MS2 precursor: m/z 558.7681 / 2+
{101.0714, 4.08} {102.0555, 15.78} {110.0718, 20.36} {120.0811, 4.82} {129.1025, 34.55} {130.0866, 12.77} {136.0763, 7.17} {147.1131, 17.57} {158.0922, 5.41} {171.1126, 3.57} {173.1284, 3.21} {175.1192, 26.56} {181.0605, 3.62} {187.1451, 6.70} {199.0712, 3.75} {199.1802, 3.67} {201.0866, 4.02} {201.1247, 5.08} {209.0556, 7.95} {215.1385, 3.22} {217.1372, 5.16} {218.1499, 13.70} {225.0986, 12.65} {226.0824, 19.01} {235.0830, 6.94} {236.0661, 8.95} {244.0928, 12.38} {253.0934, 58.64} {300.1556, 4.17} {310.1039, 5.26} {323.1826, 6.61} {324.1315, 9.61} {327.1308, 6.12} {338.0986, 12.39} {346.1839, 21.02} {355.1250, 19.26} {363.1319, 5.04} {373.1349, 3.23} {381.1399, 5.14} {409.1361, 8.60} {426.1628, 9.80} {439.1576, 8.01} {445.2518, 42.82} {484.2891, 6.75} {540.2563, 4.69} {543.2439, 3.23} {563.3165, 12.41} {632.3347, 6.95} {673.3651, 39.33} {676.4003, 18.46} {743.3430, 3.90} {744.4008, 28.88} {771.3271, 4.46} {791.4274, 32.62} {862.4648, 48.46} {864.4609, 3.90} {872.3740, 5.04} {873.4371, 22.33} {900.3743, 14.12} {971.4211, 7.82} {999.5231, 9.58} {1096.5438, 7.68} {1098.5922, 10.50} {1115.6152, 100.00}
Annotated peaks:
* 175.1192 = y1
* 346.1839 = y3
* 445.2518 = y4
* 673.3651 = y6
* 744.4008 = y7
* 873.4371 = y8
* 244.0928 = b2
* 373.1349 = b3
* 158.0922 = y1-NH3
* 226.0824 = b2-H2O
* 355.1250 = b3-H2O
* 426.1628 = b4-H2O
* 102.0555 = a1
* 300.1556 = int ALD
Sequence: ENEALDVGNR, probability 99%
Chemical formula: C44H73N15O19
Theoretical neutral mass: 1115.5207 Da
Bonds covered: 6 of 9
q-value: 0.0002
Protein match: PSP1 C-terminal domain-containing protein (Tb10.6k15.1070, Q38A41)
Position in protein: 393-402
Organism: Trypanosoma brucei
Order not fixed by the main ion series: E1-N2, L5-D6, G8-N9

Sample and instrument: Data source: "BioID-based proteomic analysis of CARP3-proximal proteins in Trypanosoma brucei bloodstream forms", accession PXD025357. Species sampled: Trypanosoma brucei. Recorded for this sample: material: cells; time: bloodstream form. Proteolysis was carried out with trypsin. Instrument | Q Exactive. The peak lists were processed by MaxQuant, which moves fragments of known charge to their 1+ m/z.